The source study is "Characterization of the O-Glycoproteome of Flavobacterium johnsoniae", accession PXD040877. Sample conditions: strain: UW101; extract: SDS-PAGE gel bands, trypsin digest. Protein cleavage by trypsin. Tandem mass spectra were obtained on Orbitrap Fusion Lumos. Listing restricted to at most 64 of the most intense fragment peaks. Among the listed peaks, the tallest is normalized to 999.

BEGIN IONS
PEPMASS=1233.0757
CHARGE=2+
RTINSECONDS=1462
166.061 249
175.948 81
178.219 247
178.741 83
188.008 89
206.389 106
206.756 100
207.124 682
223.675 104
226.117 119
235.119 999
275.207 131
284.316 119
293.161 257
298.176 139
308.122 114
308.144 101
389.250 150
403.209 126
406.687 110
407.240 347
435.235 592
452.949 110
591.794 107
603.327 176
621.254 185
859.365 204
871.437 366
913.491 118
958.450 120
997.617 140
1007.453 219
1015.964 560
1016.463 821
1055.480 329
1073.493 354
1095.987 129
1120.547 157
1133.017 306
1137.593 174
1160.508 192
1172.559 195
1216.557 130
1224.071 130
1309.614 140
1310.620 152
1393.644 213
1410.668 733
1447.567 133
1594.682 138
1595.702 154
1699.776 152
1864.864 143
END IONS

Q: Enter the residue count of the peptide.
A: Length: 22 residues.

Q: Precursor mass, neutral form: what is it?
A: Computed: 2464.137 Da. Method: (m/z − 1.00728) × 2.

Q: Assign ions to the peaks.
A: 275.207 (y_2+), 389.250 (y_3+), 871.437 (y_7+), 1073.493 (y_9+), 1172.559 (y_10+), 1309.614 (y_11+), 1410.668 (y_12+), 1699.776 (y_15+), 1015.964 (y_18++), 1133.017 (y_20++), 298.176 (b_3+), 435.235 (b_4+), 603.327 (b_6+), 1055.480 (b_10+), 1095.987 (b_20++), 1393.644 (y_12-NH3+), 1595.702 (y_14-NH3+), 1007.453 (y_18-NH3++), 407.240 (a_4+), 1224.071 (parent-H2O++), 207.124 (internal PH-CO), 235.119 (internal PH), 403.209 (internal PHPA), 621.254 (internal PAYSSN[Deamidated]), 1016.463 (y_18++ iso1), 1310.620 (y_11+ iso1)

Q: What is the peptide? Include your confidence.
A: SLPHPAYSSN[Deamidated]THVSDMSTYNKK
Chance of being right: 98%

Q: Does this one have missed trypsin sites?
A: 1 (after K21).